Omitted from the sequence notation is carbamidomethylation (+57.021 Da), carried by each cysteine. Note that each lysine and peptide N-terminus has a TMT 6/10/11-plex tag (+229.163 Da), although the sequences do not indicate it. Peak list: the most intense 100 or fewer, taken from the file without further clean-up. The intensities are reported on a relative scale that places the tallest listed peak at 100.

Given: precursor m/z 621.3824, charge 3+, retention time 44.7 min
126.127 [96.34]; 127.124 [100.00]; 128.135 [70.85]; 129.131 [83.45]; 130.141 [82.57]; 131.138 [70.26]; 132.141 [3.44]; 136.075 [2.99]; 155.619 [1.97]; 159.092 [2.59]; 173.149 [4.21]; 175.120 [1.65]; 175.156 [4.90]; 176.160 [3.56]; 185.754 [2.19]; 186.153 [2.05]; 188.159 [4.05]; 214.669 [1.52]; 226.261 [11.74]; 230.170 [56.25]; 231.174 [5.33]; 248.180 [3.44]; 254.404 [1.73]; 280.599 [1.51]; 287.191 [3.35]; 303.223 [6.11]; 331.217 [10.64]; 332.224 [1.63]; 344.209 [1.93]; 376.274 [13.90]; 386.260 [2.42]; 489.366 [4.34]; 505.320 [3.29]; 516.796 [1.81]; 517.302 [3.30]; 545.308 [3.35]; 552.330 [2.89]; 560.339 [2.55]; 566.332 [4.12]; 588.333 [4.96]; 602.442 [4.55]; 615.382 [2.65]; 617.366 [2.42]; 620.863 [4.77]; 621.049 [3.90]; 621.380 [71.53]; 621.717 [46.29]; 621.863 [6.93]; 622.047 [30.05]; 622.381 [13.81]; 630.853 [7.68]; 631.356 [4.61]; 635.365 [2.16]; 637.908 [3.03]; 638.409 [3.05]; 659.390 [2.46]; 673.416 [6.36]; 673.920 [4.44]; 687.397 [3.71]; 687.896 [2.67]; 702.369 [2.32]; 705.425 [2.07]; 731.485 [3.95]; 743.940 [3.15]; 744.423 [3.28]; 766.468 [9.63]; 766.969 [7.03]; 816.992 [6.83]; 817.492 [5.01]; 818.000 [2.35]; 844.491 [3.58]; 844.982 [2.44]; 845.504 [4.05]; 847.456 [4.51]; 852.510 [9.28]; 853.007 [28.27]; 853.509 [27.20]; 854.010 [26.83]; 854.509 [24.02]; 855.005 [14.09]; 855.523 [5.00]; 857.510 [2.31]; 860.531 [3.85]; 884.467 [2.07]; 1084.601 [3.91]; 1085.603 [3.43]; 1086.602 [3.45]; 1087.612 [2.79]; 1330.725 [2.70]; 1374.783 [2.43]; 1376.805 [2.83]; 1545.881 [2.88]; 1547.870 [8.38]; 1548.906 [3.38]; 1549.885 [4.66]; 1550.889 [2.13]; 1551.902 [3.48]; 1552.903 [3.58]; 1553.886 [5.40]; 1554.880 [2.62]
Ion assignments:
* 376.274 = y1+
* 489.366 = y2+
* 602.442 = y3+
* 731.485 = y4+
* 860.531 = y5+
* 637.908 = y7++
* 673.416 = y8++
* 766.468 = y9++
* 331.217 = b1+
* 517.302 = b2+
* 588.333 = b3+
* 566.332 = b6++
* 630.853 = b7++
* 687.397 = b8++
* 743.940 = b9++
* 303.223 = a1+
* 560.339 = a3+
* 615.382 = precursor-H2O+++
* 621.380 = precursor+++
* 159.092 = Imm-W
* 230.170 = whole tag
* 126.127 = reporter
* 127.124 = reporter
* 128.135 = reporter
* 129.131 = reporter
* 130.141 = reporter
* 131.138 = reporter
* 132.141 = reporter iso1
* 231.174 = whole tag iso1
* 621.717 = precursor+++ iso1
* 622.047 = precursor+++ iso2
* 622.381 = precursor+++ iso3
* 631.356 = b7++ iso1
* 638.409 = y7++ iso1
* 673.920 = y8++ iso1
* 687.896 = b8++ iso1
* 766.969 = y9++ iso1
Possible sequences: {"TWAGKEELLK": "confident, 99%"}
Elemental formula: C78[13C]12H147N16[15N]3O22 | Calculated monoisotopic mass: 1861.1282 Da | Mass error: -1.5 ppm | Matched intensity: 72% | Cleavages seen: 8 of 9 | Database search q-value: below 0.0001 | Protein's organism: Homo sapiens | Measured neutral mass: 1861.125 Da

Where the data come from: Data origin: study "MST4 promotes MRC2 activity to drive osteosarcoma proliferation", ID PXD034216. Species sampled: Homo sapiens. The sample: strain: SaOS-2; material: osteosarcoma cells; tmt mix: MST4 overexpression and empty vector control, three replicates each. Protein cleavage by trypsin. For these measurements the instrument was Orbitrap Fusion and fragmentation was done by HCD.